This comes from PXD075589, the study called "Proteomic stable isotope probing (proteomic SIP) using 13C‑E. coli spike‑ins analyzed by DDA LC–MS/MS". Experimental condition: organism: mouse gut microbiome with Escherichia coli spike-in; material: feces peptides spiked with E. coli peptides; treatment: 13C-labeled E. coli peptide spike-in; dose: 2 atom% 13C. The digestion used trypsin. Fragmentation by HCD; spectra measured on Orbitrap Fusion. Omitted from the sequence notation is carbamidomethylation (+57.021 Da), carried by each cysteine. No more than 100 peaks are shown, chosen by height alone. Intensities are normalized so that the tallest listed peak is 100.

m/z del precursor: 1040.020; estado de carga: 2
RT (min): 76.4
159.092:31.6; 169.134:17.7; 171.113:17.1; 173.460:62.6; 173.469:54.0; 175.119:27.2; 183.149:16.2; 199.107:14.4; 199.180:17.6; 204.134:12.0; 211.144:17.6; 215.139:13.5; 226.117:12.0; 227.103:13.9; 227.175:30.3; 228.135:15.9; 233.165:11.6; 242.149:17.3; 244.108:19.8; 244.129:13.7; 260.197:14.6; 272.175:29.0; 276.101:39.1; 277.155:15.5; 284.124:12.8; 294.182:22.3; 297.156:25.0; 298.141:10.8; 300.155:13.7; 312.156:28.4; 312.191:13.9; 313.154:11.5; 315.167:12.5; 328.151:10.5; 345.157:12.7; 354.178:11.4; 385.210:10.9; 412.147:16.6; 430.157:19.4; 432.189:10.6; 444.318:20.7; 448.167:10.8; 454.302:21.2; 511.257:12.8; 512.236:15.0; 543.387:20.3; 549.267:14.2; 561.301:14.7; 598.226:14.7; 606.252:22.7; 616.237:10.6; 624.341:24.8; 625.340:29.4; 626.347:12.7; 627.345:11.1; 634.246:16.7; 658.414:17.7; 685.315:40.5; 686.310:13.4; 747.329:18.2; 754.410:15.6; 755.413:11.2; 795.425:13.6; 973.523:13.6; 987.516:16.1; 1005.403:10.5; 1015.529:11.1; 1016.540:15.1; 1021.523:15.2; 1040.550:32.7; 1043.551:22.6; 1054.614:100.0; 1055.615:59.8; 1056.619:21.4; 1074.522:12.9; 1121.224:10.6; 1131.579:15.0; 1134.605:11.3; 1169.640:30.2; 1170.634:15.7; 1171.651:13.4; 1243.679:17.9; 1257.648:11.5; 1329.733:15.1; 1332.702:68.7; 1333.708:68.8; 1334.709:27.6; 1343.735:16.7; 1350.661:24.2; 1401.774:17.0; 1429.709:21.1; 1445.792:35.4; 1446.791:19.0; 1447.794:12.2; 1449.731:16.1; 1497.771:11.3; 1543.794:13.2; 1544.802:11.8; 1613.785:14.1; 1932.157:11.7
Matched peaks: 260.197 is y2 +LK, 444.318 is y4 +AL, 543.387 is y5 +V, 658.414 is y6 +D, 1054.614 is y10, 1169.640 is y11 +D, 1332.702 is y12 +Y, 1445.792 is y13 +I, 448.167 is b5, 634.246 is b6 +W, 747.329 is b7 +I, 430.157 is b5-H2O, 616.237 is b6-H2O, 606.252 is a6, 284.124 is internal PEG, 300.155 is internal EGI, 345.157 is internal TGW, 385.210 is internal GIDV, 432.189 is internal STGW, 512.236 is internal PEGID, 159.092 is imm W, 1055.615 is y10 M+1, 1056.619 is y10 M+2, 1170.634 is y11 M+1, 1333.708 is y12 M+1, 1334.709 is y12 M+2, 1446.791 is y13 M+1, 1447.794 is y13 M+2
Ranked matches:
* SDSTGWIYDPEGIDVALLK (99%)
Modifications: none
Elemental formula: C94H143N21O32
Calculated monoisotopic mass: 2078.0208 Da
Intensity explained: 36%
Bonds covered: 9 of 18
Peptide ends: one end was not made by the enzyme